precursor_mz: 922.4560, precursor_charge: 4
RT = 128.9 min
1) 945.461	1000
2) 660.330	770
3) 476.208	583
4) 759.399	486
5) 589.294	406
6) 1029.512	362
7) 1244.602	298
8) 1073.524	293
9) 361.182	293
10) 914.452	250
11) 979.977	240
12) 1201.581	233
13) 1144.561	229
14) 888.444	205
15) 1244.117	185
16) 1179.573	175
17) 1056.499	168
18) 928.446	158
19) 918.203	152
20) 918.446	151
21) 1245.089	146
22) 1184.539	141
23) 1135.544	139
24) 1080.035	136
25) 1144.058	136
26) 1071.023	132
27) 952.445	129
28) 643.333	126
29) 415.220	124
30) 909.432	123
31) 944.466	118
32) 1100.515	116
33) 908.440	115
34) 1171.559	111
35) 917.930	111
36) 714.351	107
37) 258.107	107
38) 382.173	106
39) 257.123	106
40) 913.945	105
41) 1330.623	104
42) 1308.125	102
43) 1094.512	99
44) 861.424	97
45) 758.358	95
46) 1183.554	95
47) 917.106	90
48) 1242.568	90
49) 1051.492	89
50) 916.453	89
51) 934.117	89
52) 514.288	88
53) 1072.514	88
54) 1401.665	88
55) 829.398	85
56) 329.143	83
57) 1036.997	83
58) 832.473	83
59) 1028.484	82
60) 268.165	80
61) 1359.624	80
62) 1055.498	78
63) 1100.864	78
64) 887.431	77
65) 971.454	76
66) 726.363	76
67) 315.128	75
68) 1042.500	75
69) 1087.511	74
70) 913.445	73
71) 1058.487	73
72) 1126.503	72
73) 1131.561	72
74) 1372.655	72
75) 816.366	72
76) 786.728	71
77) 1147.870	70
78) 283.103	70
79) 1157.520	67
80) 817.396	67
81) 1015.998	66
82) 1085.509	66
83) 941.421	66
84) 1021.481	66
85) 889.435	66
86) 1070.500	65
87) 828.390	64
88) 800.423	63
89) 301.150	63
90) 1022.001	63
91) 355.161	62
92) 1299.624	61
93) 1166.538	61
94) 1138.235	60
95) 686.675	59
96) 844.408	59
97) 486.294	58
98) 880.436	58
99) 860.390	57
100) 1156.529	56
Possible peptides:
- LTAEVENAKC(cam)QNSKLEAAVTQAEQQGEVALN(deam)DAR, firm
Chemical formula: C151H252N46O59S
Monoisotopic mass: 3685.7853 Da
Precursor mass error: +2.6 ppm
Share of listed intensity explained: 51%
Cleavages seen: 18 of 33
Neutral mass: 3685.795 Da
Peak assignments: {"361.182": "y3", "476.208": "y4", "589.294": "y5", "660.330": "y6", "759.399": "y7", "888.444": "y8", "945.461": "y9", "1073.524": "y10", "1201.581": "y11", "1330.623": "y12", "1401.665": "y13", "415.220": "b4", "514.288": "b5", "643.333": "b6", "1244.602": "b11", "908.440": "b16^2", "829.398": "b23^3", "1147.870": "b32^3", "1171.559": "b33^3", "928.446": "y9-17", "1055.498": "y10-18", "1056.499": "y10-17", "1183.554": "y11-18", "1184.539": "y11-17", "268.165": "b3-18", "1071.023": "b20-17^2", "486.294": "a5", "918.203": "precursor-17^4", "257.123": "int. QQ", "258.107": "int. EQ", "301.150": "int. TQA", "315.128": "int. ENA", "329.143": "int. QAE"}

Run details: The study covers Homo sapiens and Mus musculus. For digestion, trypsin was used. Which instrument? Q Exactive.